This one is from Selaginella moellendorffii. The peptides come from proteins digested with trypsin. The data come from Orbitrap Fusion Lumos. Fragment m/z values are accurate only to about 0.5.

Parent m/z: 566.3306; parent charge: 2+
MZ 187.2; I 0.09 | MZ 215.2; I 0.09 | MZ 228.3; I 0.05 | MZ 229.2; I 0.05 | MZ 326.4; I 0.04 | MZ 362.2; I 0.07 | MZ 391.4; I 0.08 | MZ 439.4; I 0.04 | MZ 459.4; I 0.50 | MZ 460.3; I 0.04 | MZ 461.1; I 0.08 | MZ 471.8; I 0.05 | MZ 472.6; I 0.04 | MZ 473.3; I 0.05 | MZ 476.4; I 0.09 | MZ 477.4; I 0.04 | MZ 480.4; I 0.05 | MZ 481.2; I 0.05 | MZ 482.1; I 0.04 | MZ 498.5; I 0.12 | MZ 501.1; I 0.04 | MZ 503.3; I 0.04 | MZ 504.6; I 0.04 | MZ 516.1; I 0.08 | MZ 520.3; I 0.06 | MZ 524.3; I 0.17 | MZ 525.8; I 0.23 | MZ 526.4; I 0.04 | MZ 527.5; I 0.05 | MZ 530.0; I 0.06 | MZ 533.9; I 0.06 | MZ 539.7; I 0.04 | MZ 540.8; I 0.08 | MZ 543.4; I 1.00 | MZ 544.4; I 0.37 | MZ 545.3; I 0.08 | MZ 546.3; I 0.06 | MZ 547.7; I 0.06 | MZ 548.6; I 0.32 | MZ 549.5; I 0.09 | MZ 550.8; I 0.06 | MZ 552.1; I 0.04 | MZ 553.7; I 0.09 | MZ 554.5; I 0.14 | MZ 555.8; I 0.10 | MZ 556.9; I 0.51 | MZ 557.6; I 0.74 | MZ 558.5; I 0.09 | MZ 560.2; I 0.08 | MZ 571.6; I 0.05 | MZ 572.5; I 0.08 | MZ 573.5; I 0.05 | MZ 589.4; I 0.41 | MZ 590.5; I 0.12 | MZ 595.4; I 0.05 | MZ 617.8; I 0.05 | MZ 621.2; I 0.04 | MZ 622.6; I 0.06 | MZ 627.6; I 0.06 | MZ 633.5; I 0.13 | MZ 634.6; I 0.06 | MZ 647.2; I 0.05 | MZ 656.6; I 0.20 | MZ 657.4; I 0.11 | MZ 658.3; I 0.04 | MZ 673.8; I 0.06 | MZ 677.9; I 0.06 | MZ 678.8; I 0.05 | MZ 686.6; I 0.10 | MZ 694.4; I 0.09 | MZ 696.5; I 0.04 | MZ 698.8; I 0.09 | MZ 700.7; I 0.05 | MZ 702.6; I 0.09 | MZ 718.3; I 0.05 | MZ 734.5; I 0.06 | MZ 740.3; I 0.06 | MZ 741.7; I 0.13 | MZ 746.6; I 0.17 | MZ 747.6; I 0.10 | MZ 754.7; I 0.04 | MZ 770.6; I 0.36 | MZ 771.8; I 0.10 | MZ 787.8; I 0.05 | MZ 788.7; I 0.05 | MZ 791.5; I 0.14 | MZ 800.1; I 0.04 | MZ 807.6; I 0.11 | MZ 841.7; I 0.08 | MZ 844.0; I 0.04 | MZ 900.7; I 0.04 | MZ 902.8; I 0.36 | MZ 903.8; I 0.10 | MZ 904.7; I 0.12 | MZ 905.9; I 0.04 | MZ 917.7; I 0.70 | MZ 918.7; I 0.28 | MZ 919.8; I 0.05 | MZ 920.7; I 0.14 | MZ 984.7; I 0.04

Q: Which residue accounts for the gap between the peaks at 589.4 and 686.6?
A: Spacing 97.2 -> proline (P), residue mass 97.1.

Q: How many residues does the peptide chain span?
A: Its length is 10 residues.

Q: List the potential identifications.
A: TLFNLPSAIR
Reliability: 99%

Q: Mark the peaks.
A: a2 at 187.2; b2 at 215.2; y8++ or b4-NH3 at 459.4; b4 at 476.4; y9++ at 516.1; y5-NH3 at 526.4; y5 at 543.4; y5 M+1 at 544.4; precursor-H2O++ at 557.6; b5-NH3 at 572.5; b5 at 589.4; b5 M+1 at 590.5; y6 at 656.6; y6 M+1 at 657.4; b6 at 686.6; y7 at 770.6; y7 M+1 at 771.8; y8 at 917.7; y8 M+1 at 918.7

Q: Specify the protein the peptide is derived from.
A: Exocyst complex component SEC5 (SELMODRAFT_267231, D8RD25), residues 322 to 331.